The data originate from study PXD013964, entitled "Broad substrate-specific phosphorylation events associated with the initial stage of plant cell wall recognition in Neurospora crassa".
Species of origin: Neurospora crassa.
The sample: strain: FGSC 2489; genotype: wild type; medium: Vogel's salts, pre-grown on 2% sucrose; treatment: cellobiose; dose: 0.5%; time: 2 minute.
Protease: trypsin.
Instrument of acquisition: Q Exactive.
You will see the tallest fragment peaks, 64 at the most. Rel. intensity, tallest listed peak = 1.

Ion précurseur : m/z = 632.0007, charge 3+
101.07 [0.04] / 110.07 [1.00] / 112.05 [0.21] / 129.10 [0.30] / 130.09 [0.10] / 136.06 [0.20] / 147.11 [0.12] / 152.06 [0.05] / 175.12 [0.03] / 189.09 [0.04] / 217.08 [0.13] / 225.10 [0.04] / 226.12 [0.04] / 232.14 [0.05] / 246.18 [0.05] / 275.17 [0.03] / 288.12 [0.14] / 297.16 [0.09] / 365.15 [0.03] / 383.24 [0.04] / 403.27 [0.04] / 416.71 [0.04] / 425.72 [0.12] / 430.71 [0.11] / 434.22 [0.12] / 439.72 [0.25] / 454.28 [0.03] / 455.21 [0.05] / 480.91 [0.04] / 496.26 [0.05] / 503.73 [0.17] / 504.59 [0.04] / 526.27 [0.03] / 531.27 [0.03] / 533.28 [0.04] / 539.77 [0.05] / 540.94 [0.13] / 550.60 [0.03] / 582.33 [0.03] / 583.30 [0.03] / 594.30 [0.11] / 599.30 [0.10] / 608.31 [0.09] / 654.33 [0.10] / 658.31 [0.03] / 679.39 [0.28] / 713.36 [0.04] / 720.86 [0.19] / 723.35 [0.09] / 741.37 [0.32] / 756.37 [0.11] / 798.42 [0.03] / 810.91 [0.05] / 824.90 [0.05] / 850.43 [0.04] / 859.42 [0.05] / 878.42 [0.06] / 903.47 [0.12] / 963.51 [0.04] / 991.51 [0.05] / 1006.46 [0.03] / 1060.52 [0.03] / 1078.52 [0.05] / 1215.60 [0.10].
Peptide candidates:
  RGNPTGASHLSHPQAHVK [very high, 99%]
Modifications: none; Formula: C80H128N30O24; Monoisotopic mass: 1892.9718 Da; Error: +4.5 ppm; Explained intensity: 69%; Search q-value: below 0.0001; Source protein: C2H2 transcription factor RfeC (NCU05285, Q7S912); Protein positions: 287-304; Species: Neurospora crassa; Neutral mass: 1892.980 Da
Peaks accounted for:
y1: 147.11
y2: 246.18
y3: 383.24
y4: 454.28
y5: 582.33
y6: 679.39
y8: 903.47
b5: 526.27
b6: 583.30
b7: 654.33
b8: 741.37
b9: 878.42
b9++: 439.72
b10: 991.51
b10++: 496.26
b11: 1078.52
b11++: 539.77
b12: 1215.60
b12++: 608.31
b14++: 720.86
b15++: 756.37
b16++: 824.90
y1-H2O: 129.10
y1-NH3: 130.09
b8-H2O: 723.35
b9-H2O++: 430.71
b11-H2O: 1060.52
b12-H2O++: 599.30
a9: 850.43
a10: 963.51
internal SH: 225.10
internal PQ: 226.12
internal PQA: 297.16
internal HPQA: 434.22
internal PQAHV: 533.28
imm Q: 101.07
imm H: 110.07